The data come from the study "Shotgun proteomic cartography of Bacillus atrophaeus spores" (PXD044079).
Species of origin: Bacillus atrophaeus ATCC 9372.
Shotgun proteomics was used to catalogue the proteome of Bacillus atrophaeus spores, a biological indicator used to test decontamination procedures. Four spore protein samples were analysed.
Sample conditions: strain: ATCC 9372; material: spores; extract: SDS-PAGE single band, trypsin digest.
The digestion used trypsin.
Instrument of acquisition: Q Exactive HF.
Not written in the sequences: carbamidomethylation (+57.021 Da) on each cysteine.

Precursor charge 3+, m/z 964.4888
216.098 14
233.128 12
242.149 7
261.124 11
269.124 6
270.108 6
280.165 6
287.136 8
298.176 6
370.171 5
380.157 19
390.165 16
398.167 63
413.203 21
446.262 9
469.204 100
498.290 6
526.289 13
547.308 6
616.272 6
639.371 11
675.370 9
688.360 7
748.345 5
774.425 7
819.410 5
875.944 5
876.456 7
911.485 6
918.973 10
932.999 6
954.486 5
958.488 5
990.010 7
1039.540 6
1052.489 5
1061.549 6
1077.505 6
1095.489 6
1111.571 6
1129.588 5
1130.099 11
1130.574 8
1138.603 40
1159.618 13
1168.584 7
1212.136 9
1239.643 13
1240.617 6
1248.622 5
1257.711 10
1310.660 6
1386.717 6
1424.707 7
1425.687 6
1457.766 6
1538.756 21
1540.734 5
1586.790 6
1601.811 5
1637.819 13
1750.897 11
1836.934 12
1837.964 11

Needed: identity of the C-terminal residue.
Lysine (K).

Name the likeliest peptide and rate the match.
1) (pyro)-QASQAFPSIDILVNNAAEQHVQTGIEK, 0.99

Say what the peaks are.
y4+ (446.262) | y5+ (547.308) | y6+ (675.370) | y7+ (774.425) | y8+ (911.485) | y9+ (1039.540) | y10+ (1168.584) | y11+ (1239.643) | y12+ (1310.660) | y13+ (1424.707) | y14+ (1538.756) | y15+ (1637.819) | y15++ (819.410) | y16+ (1750.897) | y16++ (875.944) | y18++ (990.010) | y21++ (1138.603) | y22++ (1212.136) | b3+ (270.108) | b4+ (398.167) | b5+ (469.204) | b6+ (616.272) | y21-H2O++ (1129.588) | y21-NH3++ (1130.099) | b4-H2O+ (380.157) | a4+ (370.171) | parent-H2O+++ (958.488) | SQ internal (216.098) | ASQ-H2O internal (269.124) | PSI-H2O internal (280.165) | ASQ internal (287.136) | PSI internal (298.176) | PSID internal (413.203) | PSIDI internal (526.289) | PSIDIL internal (639.371)